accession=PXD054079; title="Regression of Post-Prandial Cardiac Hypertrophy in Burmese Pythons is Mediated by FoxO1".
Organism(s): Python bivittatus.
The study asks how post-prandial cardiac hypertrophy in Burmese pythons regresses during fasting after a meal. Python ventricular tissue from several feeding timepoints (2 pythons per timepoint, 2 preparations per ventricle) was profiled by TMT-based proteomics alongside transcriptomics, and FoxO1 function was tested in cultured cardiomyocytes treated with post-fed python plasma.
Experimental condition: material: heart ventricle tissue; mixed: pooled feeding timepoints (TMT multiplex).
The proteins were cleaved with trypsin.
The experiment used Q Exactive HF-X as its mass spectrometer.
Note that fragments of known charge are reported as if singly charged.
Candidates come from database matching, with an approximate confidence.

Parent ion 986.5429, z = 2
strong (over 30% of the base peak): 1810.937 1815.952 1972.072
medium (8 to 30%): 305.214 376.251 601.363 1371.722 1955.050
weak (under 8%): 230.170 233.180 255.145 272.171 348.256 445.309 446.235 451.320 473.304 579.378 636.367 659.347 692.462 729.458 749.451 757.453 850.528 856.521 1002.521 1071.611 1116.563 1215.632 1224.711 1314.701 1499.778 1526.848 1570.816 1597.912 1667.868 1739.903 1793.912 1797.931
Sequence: [+304.2071]-PAQGVVNTLENVSSPR
Est. probability: 0.99
Modifications: a TMTpro tag on the N-terminus
Calculated mass: 1971.0710 Da
Bond coverage: 11 of 15
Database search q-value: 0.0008
Neutral mass: 1971.071 Da
Fragment matches:
- y(2)+, 272.171
- y(4)+, 446.235
- y(6)+, 659.347
- y(9)+, 1002.521
- y(10)+, 1116.563
- y(11)+, 1215.632
- y(12)+, 1314.701
- y(13)+, 1371.722
- y(14)+, 1499.778
- y(15)+, 1570.816
- b(2)+, 473.304
- b(3)+, 601.363
- b(5)+, 757.453
- b(6)+, 856.521
- b(8)+, 1071.611
- b(12)+, 1526.848
- y(2)-NH3+, 255.145
- a(2)+, 445.309
- a(5)+, 729.458
- precursor+, 1972.072
- intact tag, 305.214